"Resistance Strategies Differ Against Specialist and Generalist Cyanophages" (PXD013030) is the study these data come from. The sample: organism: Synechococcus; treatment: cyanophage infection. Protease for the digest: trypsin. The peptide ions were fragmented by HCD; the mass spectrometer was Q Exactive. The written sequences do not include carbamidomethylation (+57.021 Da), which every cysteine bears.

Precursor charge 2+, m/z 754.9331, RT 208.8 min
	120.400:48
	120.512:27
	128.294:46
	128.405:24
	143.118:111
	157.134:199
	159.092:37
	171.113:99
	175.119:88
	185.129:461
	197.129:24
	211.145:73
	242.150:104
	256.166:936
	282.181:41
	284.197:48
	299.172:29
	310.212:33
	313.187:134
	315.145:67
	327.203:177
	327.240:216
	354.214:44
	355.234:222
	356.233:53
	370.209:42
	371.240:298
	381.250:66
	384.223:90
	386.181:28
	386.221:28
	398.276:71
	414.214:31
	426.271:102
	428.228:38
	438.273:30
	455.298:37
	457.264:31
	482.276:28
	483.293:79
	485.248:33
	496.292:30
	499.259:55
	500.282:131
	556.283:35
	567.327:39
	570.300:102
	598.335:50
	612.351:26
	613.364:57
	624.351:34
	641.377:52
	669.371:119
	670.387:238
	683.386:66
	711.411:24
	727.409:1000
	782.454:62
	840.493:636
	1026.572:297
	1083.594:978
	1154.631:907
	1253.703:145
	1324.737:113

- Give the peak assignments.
    175.119 y1+
  371.240 y3+
  500.282 y4+
  613.364 y5+
  670.387 y6+
  727.409 y7+
  840.493 y8+
  1026.572 y9+
  1083.594 y10+
  1154.631 y11+
  1253.703 y12+
  1324.737 y13+
  185.129 b2+
  256.166 b3+
  355.234 b4+
  426.271 b5+
  483.293 b6+
  669.371 b7+
  782.454 b8+
  354.214 y3-NH3+
  482.276 y4-H2O+
  157.134 a2+
  327.240 a4+
  398.276 a5+
  455.298 a6+
  641.377 a7+
  143.118 int. AV-CO
  171.113 int. AV
  197.129 int. PV
  242.150 int. AVA
  284.197 int. LAV
  299.172 int. AVAG
  315.145 int. AGW
  414.214 int. VAGW
  428.228 int. AGWL
  159.092 immonium W

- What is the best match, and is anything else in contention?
  ALAVAGWLGGLEPVR - 99%

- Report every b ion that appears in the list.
  b2, b3, b4, b5, b6, b7 and b8.

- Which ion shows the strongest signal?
  You are looking at y7+ at m/z 727.409, which corresponds to the last 7 residues (GGLEPVR), charge 1+.

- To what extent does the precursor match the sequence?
  Compared with the calculated m/z (754.9328), the error amounts to +0.4 ppm.